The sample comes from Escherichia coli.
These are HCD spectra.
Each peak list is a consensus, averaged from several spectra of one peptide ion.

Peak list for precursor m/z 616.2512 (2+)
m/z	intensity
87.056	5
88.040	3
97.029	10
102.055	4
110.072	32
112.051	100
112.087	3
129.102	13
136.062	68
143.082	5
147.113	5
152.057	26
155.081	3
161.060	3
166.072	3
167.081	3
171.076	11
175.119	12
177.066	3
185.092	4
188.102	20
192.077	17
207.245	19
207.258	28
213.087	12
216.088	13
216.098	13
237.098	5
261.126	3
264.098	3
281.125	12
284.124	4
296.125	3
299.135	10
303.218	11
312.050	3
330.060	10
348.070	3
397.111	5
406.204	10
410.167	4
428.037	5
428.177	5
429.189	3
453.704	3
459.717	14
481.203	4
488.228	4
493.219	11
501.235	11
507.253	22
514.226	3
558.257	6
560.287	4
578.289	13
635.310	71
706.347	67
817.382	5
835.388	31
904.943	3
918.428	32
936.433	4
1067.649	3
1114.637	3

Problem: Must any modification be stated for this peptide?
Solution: Yes, as follows: phosphorylation on T3.

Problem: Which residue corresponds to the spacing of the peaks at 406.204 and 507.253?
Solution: Observed difference: 101.049. Matching residue: threonine (T). Residue mass: 101.048.

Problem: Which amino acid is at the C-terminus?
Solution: Arginine, i.e. R.

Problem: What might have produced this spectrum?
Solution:
#1 NTT[Phospho]EAGATSGSR	90%
#2 NT[Phospho]TEAGATSGSR	5%
Too few site-determining ions to place the modification firmly.

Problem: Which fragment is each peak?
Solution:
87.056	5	a1
88.040	3	?
97.029	10	?
102.055	4	E immonium
110.072	32	?
112.051	100	?
112.087	3	R-NH3 immonium
129.102	13	?
136.062	68	?
143.082	5	?
147.113	5	?
152.057	26	?
155.081	3	?
161.060	3	?
166.072	3	?
167.081	3	?
171.076	11	?
175.119	12	y1
177.066	3	?
185.092	4	?
188.102	20	a2
192.077	17	?
207.245	19	?
207.258	28	?
213.087	12	?
216.088	13	?
216.098	13	b2
237.098	5	?
261.126	3	?
264.098	3	?
281.125	12	?
284.124	4	?
296.125	3	?
299.135	10	b3-H3PO4
303.218	11	?
312.050	3	?
330.060	10	?
348.070	3	?
397.111	5	b3
406.204	10	y4
410.167	4	?
428.037	5	?
428.177	5	b4-H3PO4
429.189	3	?
453.704	3	?
459.717	14	y10-H3PO4++
481.203	4	?
488.228	4	?
493.219	11	?
501.235	11	?
507.253	22	y5
514.226	3	?
558.257	6	?
560.287	4	?
578.289	13	y6
635.310	71	y7
706.347	67	y8
817.382	5	y9-H2O
835.388	31	y9
904.943	3	?
918.428	32	y10-H3PO4
936.433	4	?
1067.649	3	?
1114.637	3	?

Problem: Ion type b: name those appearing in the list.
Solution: b2 and b3.